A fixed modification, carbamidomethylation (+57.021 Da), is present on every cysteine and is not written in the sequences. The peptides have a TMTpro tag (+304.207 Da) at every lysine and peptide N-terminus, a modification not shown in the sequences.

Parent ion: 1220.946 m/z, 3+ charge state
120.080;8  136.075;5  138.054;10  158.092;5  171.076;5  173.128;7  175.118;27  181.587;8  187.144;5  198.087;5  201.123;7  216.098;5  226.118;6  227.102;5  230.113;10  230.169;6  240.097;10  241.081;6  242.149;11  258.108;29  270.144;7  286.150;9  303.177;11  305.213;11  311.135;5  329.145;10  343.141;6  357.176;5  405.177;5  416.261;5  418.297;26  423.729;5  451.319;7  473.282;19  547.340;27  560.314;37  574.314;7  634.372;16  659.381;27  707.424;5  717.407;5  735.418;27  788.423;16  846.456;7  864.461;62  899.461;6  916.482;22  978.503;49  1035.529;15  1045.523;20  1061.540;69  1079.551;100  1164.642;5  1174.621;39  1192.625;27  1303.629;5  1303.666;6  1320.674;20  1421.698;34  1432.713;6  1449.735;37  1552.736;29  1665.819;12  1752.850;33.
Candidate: LESTENTLQEATSSISLMTQFEQEVSGLQR
Posterior probability: 99%
PTMs: only the fixed ones
Chemical formula: C148[13C]7H255N39[15N]2O58S
Intensity explained: 89%
Backbone bonds with an ion: 22 of 29
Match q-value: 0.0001
From protein: Inhibitor of nuclear factor kappa-B kinase-interacting protein (Ikbip, Q9DBZ1)
Position in protein: 97-126
Taxon: Mus musculus
Measured neutral mass: 3659.816 Da
Residues whose order the peaks leave open: Q9-E10, A11-I15, T19-F21
Interpreted peaks: 120.080 = F immonium; 158.092 = y1-NH3; 173.128 = internal SI-CO; 175.118 = y1; 198.087 = internal NT-H2O; 201.123 = internal SI; 216.098 = internal NT; 230.113 = internal TQ; 240.097 = internal QE-H2O; 242.149 = internal LQ; 258.108 = internal QE; 286.150 = y2-NH3; 303.177 = y2; 305.213 = tag ion; 311.135 = internal QEA-H2O; 329.145 = internal QEA; 357.176 = internal QEV; 405.177 = internal QFE; 416.261 = y3; 418.297 = b1; 473.282 = y4; 547.340 = b2; 560.314 = y5; 634.372 = b3; 659.381 = y6; 707.424 = a4; 717.407 = b4-H2O; 735.418 = b4; 788.423 = y7; 846.456 = b5-H2O; 864.461 = b5; 899.461 = y8-NH3; 916.482 = y8; 978.503 = b6; 1045.523 = y9; 1061.540 = b7-H2O; 1079.551 = b7; 1164.642 = a8; 1174.621 = b8-H2O; 1192.625 = b8; 1303.629 = y11-NH3; 1303.666 = b9-NH3; 1421.698 = y12; 1432.713 = b10-NH3; 1449.735 = b10; 1552.736 = y13; 1665.819 = y14; 1752.850 = y15

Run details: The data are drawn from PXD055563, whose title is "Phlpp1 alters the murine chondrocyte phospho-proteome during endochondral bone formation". Biological source: Mus musculus. Recorded for this sample: material: chondrocytes; extract: total protein (unenriched); fraction: 12. Cleaved with trypsin. Recorded on Orbitrap Fusion Lumos.